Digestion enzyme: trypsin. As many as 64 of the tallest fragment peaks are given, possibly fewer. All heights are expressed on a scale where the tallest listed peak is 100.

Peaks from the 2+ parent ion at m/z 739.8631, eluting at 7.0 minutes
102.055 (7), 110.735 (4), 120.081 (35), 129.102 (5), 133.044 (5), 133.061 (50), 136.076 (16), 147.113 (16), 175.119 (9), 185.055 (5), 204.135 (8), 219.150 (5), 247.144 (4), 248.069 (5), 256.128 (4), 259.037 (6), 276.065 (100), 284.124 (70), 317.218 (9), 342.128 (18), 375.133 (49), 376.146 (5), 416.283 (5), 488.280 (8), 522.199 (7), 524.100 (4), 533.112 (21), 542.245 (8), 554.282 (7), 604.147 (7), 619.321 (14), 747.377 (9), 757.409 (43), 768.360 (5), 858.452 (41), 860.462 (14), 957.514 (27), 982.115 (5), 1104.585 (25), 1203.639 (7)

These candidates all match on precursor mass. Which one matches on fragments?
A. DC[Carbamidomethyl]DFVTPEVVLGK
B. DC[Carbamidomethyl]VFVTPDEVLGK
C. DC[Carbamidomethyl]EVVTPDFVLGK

B, sequence DC[Carbamidomethyl]VFVTPDEVLGK.

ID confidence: 99%
Peak assignments: {"y1": 147.113, "y2": 204.135, "y3": 317.218, "y4": 416.283, "y7": 757.409, "y8": 858.452, "y9": 957.514, "y10": 1104.585, "y11": 1203.639, "b2": 276.065, "b3": 375.133, "b4": 522.199, "y1-H2O": 129.102, "a2": 248.069, "VF-CO internal": 219.150, "VF internal": 247.144, "PDE internal": 342.128, "PDEVL internal": 554.282, "Imm-E": 102.055, "Imm-F": 120.081, "Imm-C(cam)": 133.044}